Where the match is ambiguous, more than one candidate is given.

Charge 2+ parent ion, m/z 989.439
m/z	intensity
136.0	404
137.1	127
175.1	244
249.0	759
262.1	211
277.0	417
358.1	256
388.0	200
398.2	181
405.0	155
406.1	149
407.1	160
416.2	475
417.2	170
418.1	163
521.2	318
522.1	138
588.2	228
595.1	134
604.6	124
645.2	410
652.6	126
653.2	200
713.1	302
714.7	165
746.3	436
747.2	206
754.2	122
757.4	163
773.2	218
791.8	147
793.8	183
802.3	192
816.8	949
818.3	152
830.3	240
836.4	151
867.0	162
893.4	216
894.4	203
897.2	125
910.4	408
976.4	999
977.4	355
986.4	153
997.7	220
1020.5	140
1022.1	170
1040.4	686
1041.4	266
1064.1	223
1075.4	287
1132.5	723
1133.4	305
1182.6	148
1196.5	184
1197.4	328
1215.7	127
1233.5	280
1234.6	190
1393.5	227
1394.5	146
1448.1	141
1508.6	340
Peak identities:
- 175.1: y_1
- 416.2: y_3
- 588.2: y_5
- 645.2: y_6
- 746.3: y_7
- 893.4: y_8
- 1040.4: y_9
- 1196.5: y_11
- 277.0: b_2
- 406.1: b_3
- 521.2: b_4
- 398.2: y_3-H2O
- 388.0: b_3-H2O
- 249.0: a_2
- 653.2: a_5
- 754.2: a_6
- 417.2: y_3 13C
- 522.1: b_4 13C
- 747.2: y_7 13C
- 1041.4: y_9 13C
Suggested sequence: YLEDC[+57.0215]TGVFM[+15.9949]TGGDQLR
Assignment confidence: very high
Elemental formula: C83H128N22O30S2 | Monoisotopic mass: 1976.8608 Da | Backbone bonds with an ion: 11 of 16 | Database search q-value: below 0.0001 | From protein: Cyanophycinase (Tery_1964, Q113V8) | Protein positions: 100-116 | Organism: Trichodesmium erythraeum | Observed mass: 1976.863 Da

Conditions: In terms of species, the sample is from Trichodesmium erythraeum IMS101. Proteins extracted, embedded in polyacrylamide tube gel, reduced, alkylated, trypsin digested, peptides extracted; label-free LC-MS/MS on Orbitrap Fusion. Sample conditions: strain: IMS101. Digestion protease: trypsin. The peptides were measured on Orbitrap Fusion. The fragment scans are low resolution (about ±0.5 m/z).